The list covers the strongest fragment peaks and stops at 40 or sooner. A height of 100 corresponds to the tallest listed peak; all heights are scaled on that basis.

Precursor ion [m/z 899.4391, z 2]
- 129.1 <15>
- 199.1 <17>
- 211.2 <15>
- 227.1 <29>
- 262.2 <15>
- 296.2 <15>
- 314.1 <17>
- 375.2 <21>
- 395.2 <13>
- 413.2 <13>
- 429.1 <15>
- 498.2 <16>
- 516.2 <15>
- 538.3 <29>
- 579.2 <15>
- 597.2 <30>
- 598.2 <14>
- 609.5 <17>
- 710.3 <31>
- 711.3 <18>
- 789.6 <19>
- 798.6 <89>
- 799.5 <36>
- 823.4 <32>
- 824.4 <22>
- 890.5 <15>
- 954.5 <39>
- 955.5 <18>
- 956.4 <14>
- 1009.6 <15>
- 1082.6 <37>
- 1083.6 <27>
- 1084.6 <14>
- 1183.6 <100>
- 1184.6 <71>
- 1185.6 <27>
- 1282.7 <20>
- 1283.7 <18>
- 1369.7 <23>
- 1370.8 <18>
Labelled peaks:
262.2: y2
375.2: y3
538.3: y4
609.5: y5
710.3: y6
823.4: y7
954.5: y8
1082.6: y9
1183.6: y10
1282.7: y11
1369.7: y12
798.6: y14^2+
429.1: b4
516.2: b5
789.6: y14-18^2+
498.2: b5-18
597.2: b6-18
890.5: precursor-18^2+
598.2: b6-18 isotope
711.3: y6 isotope
824.4: y7 isotope
955.5: y8 isotope
1083.6: y9 isotope
1184.6: y10 isotope
1283.7: y11 isotope
1370.8: y12 isotope
Leading candidate: DSPESVTQMLTAYLSR
P(correct): 0.99
Modifications: none; Formula: C76H124N20O28S; Theoretical neutral mass: 1796.8615 Da; Error: +1.2 ppm; Backbone bonds with an ion: 12 of 15; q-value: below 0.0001; Residues the ladder does not order: D1-S2, P3-E4, S15-R16

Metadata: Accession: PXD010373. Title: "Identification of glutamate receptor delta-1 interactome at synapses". The sample originates from Mus musculus. Synaptic membranes from P15 brains; IP with anti-GluD1 or rabbit IgG cross-linked to protein G magnetic beads; on-bead trypsin/LysC digestion, C18 StageTip; nanoLC C18 50 cm, 100 min gradient; Orbitrap Fusion, HCD, ion trap MS/MS. Recorded for this sample: strain: Swiss; material: brain synaptic membrane fraction; time: postnatal day 15; extract: immunoprecipitation, on-bead tryptic digest. Cleavage enzyme: trypsin. These are HCD spectra acquired on Orbitrap Fusion Lumos. Fragment m/z values are accurate only to about 0.5.